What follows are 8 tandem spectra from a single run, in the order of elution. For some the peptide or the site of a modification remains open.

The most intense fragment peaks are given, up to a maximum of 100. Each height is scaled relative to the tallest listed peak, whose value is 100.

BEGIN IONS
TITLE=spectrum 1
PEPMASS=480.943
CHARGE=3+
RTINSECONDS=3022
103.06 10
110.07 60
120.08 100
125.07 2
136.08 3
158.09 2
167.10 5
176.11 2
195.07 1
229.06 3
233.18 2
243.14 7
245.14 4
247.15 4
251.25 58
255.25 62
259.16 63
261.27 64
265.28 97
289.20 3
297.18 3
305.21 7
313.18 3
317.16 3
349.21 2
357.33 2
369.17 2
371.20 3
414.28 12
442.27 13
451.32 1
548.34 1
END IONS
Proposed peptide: (tmtpro)-HFTADNK(tmtpro), likely
Marked peaks: imm. H at 110.07 | imm. F at 120.08 | cleaved tag at 305.21 | a1 at 414.28 | b1 at 442.27 | y1 at 451.32 | y2-NH3 at 548.34

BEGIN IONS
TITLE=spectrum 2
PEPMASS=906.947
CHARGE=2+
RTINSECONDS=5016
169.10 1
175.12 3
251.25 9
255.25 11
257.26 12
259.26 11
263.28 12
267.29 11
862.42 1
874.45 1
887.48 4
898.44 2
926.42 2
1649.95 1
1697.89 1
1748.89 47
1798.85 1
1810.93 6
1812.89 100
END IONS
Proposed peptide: (tmtpro)-QSM(ox)SGDPAAMASALR, possible
Marked peaks: y1 at 175.12 | b6-CH4SO at 862.42 | y9 at 887.48 | precursor-NH3^2 at 898.44 | b6 at 926.42 | precursor at 1812.89

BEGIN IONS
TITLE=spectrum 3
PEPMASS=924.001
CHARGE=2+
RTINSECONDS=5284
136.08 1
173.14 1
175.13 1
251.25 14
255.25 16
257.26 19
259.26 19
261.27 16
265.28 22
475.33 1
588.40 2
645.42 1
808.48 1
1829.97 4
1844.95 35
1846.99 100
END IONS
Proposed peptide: (tmtpro)-AVLGYADNQC(cam)K(tmtpro), probable
Monoisotopic mass: 1845.9904 Da; Bonds covered: 4 of 10; Taxon: Cricetulus griseus
Marked peaks: imm. Y at 136.08 | b2 at 475.33 | b3 at 588.40 | b4 at 645.42 | b5 at 808.48 | precursor at 1846.99

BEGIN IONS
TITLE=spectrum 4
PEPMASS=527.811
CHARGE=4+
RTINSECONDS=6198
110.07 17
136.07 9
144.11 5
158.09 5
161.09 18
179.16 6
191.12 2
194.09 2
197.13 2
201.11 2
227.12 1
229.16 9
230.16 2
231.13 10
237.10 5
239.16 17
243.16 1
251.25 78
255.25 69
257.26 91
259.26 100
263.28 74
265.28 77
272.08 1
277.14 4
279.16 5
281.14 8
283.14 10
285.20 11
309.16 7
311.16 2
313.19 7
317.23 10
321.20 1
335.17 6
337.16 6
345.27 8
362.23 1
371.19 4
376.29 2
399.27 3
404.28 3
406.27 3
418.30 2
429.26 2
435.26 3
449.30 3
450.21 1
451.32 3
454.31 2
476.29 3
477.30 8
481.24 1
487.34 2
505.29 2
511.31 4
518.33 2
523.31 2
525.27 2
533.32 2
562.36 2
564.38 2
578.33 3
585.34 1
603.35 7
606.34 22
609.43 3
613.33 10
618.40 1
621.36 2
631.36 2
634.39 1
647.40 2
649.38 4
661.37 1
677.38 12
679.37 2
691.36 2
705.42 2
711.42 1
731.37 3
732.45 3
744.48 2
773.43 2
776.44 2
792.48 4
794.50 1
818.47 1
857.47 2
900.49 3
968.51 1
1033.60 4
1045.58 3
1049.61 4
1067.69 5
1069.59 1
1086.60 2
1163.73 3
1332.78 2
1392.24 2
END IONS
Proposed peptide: (tmtpro)-TAEAVQGLLEQGRK(tmtpro), probable
Monoisotopic mass: 2107.2246 Da; Bonds covered: 6 of 13
Marked peaks: b1 at 406.27 | a2 at 449.30 | y1 at 451.32 | b2 at 477.30 | precursor-H2O^4 at 523.31 | b3 at 606.34 | a4 at 649.38 | b4 at 677.38 | b5 at 776.44 | y9 at 1332.78

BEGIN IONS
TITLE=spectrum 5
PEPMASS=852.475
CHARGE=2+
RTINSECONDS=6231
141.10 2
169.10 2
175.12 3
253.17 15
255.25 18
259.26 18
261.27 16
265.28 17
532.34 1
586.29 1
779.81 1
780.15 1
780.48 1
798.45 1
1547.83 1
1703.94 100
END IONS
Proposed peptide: (tmtpro)-AGVTC(cam)IVLPAENR, probable
Monoisotopic mass: 1702.9361 Da; Bonds covered: 4 of 12; Taxon: Cricetulus griseus
Marked peaks: y1 at 175.12 | b3 at 532.34 | y5 at 586.29 | y7 at 798.45 | precursor at 1703.94

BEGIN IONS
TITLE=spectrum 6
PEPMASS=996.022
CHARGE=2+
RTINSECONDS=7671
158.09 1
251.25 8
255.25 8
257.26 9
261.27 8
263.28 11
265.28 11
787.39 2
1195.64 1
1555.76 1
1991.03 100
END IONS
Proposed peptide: (tmtpro)-C(cam)ISMPVDISGLQGGPR, possible
Marked peaks: y1-NH3 at 158.09 | y12 at 1195.64 | precursor at 1991.03

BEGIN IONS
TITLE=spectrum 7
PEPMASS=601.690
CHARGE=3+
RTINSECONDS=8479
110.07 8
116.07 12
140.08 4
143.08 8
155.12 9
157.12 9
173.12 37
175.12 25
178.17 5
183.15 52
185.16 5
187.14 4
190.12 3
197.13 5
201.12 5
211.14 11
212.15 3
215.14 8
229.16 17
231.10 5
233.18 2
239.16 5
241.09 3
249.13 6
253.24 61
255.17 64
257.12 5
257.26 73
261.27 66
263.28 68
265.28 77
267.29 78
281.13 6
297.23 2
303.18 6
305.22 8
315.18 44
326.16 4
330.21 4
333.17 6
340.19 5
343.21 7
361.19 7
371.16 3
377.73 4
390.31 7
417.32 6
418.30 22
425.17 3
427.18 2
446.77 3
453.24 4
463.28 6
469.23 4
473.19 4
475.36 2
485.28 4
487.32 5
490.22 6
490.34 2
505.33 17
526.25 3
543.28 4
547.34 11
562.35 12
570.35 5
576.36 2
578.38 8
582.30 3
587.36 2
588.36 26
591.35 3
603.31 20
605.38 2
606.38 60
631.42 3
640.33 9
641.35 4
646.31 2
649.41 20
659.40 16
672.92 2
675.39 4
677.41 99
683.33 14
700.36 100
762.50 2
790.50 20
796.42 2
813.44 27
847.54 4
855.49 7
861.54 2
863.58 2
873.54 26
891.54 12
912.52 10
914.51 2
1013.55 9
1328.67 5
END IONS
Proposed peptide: (tmtpro)-LSTAITVLPLEEGR, confident
Monoisotopic mass: 1802.0474 Da; Bonds covered: 12 of 13
Marked peaks: y1 at 175.12 | PLE internal at 340.19 | y3 at 361.19 | a1 at 390.31 | b1 at 418.30 | PLEE internal at 469.23 | y4-NH3 at 473.19 | b2-H2O at 487.32 | y4 at 490.22 | b2 at 505.33 | a3 at 578.38 | b3-H2O at 588.36 | y5 at 603.31 | b3 at 606.38 | y12-NH3^2 at 641.35 | a4 at 649.41 | b4-H2O at 659.40 | b4 at 677.41 | y6-NH3 at 683.33 | y6 at 700.36 | a5 at 762.50 | b5 at 790.50 | y7-NH3 at 796.42 | y7 at 813.44 | b6-H2O at 873.54 | b6 at 891.54 | y8 at 912.52 | y9 at 1013.55

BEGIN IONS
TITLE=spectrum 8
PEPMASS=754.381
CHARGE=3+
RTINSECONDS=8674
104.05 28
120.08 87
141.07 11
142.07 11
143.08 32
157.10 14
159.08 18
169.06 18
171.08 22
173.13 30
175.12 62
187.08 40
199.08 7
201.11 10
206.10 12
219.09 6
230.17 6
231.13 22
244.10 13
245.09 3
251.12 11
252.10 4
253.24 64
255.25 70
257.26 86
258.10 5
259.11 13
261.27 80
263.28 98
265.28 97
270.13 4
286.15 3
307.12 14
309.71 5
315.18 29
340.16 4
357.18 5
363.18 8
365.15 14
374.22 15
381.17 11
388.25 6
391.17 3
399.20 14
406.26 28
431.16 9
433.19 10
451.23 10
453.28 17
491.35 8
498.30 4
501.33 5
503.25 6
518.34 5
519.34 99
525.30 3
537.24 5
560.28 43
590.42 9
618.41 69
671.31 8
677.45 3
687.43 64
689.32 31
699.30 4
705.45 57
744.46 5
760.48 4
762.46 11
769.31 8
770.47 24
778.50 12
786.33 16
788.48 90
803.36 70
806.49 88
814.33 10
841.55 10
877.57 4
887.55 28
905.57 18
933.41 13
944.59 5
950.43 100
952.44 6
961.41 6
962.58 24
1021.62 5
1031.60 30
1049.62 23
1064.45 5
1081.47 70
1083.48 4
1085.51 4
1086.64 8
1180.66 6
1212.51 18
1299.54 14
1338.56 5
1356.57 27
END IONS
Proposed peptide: (tmtpro)-TLVSTVGSMMFNEGEAQR, confident
Monoisotopic mass: 2260.1152 Da; Bonds covered: 16 of 17
Marked peaks: imm. M at 104.05 | imm. F at 120.08 | y1 at 175.12 | y2-NH3 at 286.15 | y3-NH3 at 357.18 | y3 at 374.22 | b1 at 406.26 | a2 at 491.35 | b2-H2O at 501.33 | y4 at 503.25 | b2 at 519.34 | y5 at 560.28 | a3 at 590.42 | b3 at 618.41 | y6-H2O at 671.31 | a4 at 677.45 | b4-H2O at 687.43 | y6 at 689.32 | b4 at 705.45 | a5 at 778.50 | y7-NH3 at 786.33 | b5-H2O at 788.48 | y7 at 803.36 | b5 at 806.49 | a6 at 877.57 | b6-H2O at 887.55 | b6 at 905.57 | y8-NH3 at 933.41 | y8 at 950.43 | b7 at 962.58 | a8 at 1021.62 | b8-H2O at 1031.60 | b8 at 1049.62 | y9-NH3 at 1064.45 | y9 at 1081.47 | b9 at 1180.66 | y10 at 1212.51 | y11 at 1299.54 | y12-H2O at 1338.56 | y12 at 1356.57

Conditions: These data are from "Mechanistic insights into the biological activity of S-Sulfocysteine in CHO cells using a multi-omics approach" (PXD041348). In terms of species, the sample is from Cricetulus griseus. Experimental condition: run type: fraction series; strain: CHO-K1 GS; material: cells; extract: tryptic peptides, high pH reversed-phase fraction; fraction: fraction 3. For digestion, trypsin was used. MS used: timsTOF Pro.